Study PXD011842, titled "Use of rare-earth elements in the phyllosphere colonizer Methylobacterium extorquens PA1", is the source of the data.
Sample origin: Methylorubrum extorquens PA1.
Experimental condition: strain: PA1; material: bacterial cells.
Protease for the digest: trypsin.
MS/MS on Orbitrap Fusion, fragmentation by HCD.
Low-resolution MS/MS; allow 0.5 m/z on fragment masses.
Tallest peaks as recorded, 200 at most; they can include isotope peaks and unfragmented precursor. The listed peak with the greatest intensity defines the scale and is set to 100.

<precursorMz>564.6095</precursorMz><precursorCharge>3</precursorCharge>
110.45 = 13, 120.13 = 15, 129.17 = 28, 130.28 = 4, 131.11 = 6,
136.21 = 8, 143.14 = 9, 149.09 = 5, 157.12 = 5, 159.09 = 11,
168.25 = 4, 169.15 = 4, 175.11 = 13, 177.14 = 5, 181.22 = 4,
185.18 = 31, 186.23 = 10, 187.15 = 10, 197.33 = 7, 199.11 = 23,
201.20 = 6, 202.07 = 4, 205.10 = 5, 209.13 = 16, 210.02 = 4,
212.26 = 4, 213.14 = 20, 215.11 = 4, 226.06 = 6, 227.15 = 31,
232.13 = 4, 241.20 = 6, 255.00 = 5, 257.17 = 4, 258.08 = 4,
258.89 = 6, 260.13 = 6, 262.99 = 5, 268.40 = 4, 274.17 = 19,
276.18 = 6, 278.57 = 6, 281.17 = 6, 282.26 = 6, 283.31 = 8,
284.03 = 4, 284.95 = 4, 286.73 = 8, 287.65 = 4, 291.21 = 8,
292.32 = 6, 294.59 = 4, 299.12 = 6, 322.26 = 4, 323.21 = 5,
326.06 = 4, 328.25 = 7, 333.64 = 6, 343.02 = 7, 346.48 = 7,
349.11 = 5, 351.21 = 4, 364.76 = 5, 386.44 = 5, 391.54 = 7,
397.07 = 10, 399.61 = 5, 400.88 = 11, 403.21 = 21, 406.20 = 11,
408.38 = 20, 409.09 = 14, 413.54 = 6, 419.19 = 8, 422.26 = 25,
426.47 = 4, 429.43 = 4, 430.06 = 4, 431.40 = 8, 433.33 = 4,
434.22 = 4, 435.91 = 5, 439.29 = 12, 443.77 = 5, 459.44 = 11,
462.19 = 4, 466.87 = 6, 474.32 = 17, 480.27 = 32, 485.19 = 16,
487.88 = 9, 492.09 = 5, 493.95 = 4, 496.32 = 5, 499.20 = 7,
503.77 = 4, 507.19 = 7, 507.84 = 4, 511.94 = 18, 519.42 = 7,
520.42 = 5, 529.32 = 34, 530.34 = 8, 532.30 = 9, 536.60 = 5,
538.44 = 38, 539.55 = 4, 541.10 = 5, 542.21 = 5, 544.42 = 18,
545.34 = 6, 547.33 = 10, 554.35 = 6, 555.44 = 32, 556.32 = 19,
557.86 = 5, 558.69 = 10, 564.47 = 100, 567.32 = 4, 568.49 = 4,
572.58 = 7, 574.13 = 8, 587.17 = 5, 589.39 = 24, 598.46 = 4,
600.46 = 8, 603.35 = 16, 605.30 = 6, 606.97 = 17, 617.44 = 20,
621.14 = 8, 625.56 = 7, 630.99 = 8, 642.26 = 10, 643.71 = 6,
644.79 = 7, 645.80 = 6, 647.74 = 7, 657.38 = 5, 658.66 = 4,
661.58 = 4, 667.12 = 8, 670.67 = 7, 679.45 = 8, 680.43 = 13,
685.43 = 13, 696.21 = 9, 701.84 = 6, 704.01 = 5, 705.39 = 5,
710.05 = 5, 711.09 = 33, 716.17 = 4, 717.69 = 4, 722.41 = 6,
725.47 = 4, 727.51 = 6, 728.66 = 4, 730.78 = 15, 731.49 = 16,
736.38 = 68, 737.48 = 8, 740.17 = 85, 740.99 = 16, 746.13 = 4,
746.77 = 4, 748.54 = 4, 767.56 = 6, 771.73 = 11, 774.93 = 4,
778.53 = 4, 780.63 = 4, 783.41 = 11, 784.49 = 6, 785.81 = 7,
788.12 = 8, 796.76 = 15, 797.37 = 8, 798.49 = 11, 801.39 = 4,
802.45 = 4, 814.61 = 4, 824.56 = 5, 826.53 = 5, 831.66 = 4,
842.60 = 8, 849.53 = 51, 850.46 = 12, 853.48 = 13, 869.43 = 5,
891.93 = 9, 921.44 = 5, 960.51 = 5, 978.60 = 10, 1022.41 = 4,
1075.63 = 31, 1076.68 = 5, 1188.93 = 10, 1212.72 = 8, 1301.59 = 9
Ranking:
  (carb)-DLHAHPEIGFEEVR 85%
Molecular formula: C74H110N22O24; Calculated mass: 1690.8063 Da; Precursor error: +0.2 ppm; Matched intensity: 24%; Bond coverage: 12 of 13; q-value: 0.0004; Observed mass: 1690.807 Da; Residues whose order the peaks leave open: H3-A4
Annotated peaks:
736.38  y6
849.53  y7
538.44  y9++
529.32  y9-H2O++
711.09  y12++
480.27  b4
1075.63  y9
422.26  b7++
403.21  y3
274.17  y2
606.97  y10++
120.13  imm F
175.11  y1
850.46  y7 isotope
159.09  b1
558.69  precursor-H2O+++
978.60  y8
532.30  y4
737.48  y6 isotope
679.45  y5
1212.72  y10
131.11  a1
1076.68  y9 isotope